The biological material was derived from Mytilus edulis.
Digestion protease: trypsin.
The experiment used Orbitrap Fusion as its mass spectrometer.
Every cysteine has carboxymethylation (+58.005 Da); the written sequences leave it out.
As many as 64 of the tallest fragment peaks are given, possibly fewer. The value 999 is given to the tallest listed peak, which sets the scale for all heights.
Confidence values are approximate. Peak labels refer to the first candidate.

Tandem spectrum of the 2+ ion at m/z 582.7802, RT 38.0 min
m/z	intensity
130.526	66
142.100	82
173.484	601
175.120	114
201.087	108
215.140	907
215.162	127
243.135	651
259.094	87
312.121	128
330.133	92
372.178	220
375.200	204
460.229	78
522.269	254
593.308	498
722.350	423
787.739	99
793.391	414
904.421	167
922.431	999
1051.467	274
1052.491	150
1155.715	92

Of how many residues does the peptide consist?
The peptide is 10 residues long.

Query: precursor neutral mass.
Result 1163.546 Da; calc: (m/z − 1.00728) × 2.

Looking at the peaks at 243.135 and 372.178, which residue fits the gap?
The gap amounts to 129.043; the matching residue is glutamate (E) at residue mass 129.043.

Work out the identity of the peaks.
175.120 y1
375.200 y3
522.269 y4
593.308 y5
722.350 y6
793.391 y7
922.431 y8
1051.467 y9
243.135 b2
372.178 b3
904.421 y8-H2O
215.140 a2
201.087 internal EA
259.094 internal EE
312.121 internal EEA-H2O
330.133 internal EEA

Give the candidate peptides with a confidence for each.
LEEAEAFAQ[+0.9840]R
Reliability: 0.95

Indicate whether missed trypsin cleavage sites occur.
No, none.

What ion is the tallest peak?
You are looking at y8 at m/z 922.431, which corresponds to the last 8 residues (EAEAFAQR), charge 1+.

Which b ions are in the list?
b2 and b3.